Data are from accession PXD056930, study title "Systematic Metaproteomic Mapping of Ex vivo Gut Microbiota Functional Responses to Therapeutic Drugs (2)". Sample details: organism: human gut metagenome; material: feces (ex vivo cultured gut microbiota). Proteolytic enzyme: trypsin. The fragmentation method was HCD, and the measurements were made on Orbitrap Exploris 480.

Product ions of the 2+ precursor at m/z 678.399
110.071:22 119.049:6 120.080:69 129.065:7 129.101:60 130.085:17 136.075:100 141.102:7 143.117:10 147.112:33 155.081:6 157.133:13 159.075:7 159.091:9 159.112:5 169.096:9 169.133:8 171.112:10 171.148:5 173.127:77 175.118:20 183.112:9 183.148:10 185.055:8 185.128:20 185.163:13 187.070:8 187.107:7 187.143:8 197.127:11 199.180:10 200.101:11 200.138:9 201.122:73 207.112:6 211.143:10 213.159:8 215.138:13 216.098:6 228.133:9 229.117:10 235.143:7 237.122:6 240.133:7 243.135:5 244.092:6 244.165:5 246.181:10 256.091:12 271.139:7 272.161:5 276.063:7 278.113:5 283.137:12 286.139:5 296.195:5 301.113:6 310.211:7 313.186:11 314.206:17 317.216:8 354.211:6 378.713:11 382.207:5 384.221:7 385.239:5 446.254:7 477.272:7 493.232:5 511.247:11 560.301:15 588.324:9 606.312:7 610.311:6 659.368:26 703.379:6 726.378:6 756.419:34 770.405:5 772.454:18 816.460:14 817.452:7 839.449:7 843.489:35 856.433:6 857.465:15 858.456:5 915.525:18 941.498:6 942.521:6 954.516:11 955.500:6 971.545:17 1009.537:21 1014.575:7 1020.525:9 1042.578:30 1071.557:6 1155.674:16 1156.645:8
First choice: TVLAQAIVNEGLK
Est. probability: 99%
Also possible: none
Formula: C60H106N16O19
Theoretical neutral mass: 1354.7820 Da
Bond coverage: 10 of 12
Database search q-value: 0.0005
Measured neutral mass: 1354.783 Da
Peptide ends: one end was not made by the enzyme
Stretches of unproven order: T1-V2, G11-L12
Labelled peaks:
129.101 y_1-H2O+
130.085 y_1-NH3+
147.112 y_1+
173.127 a_2+
183.112 b_2-H2O+
201.122 b_2+
271.139 int AQA
296.195 b_3-H2O+
301.113 int NEG
313.186 int LAQ
314.206 b_3+
317.216 y_3+
384.221 int LAQA
385.239 b_4+
446.254 y_4+
477.272 y_9-H2O++
560.301 y_5+
659.368 y_6+
772.454 y_7+
843.489 y_8+
954.516 y_9-NH3+
971.545 y_9+
1042.578 y_10+
1155.674 y_11+